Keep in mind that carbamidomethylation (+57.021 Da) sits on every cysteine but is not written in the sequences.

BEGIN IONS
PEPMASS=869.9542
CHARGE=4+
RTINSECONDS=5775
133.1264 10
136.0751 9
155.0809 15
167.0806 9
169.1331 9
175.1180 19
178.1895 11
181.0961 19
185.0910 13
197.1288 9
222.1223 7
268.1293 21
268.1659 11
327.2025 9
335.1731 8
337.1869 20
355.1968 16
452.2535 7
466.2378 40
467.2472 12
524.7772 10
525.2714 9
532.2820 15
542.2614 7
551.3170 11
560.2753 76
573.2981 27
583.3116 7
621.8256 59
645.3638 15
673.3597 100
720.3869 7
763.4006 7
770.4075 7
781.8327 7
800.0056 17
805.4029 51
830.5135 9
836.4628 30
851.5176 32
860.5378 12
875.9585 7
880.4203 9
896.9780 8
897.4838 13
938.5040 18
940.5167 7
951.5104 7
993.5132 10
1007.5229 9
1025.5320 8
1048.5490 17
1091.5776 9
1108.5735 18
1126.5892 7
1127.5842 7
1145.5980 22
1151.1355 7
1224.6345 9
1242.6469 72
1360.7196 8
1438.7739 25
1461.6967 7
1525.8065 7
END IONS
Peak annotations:
y1	175.1180
y4	466.2378
y7	836.4628
y9	1048.5490
y9^2	524.7772
y10	1145.5980
y10^2	573.2981
y11	1242.6469
y11^2	621.8256
y13	1438.7739
y14	1525.8065
y14^2	763.4006
y17^2	896.9780
y22^2	1126.5892
b8	940.5167
y8-H2O^2	467.2472
y10-H2O	1127.5842
y11-H2O	1224.6345
int. PGL	268.1659
int. SPGL	355.1968
int. PGLSP	452.2535
int. PGLSPV	551.3170
int. PDK[Dimethyl]VD	583.3116
y17^2 M+1	897.4838
Suggested sequence: [Dimethyl]-M[Oxidation]ETK[Dimethyl]LPPASTPTSPSSPGLSPVPPPDK[Dimethyl]VDGFSR
Conf.: 0.40
Measured neutral mass: 3475.788 Da

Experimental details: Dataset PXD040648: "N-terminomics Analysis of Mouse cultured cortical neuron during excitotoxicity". Sample species: Mus musculus. Experimental condition: strain: C57BL/6; material: primary cortical neurons (embryonic, 7 days in vitro); medium: neurobasal medium with B27; extract: N-terminal peptide enrichment (TAILS); fraction: fraction 1. Peptides were generated by digestion with trypsin. The measurements used LTQ Orbitrap as the mass spectrometer and HCD for fragmentation.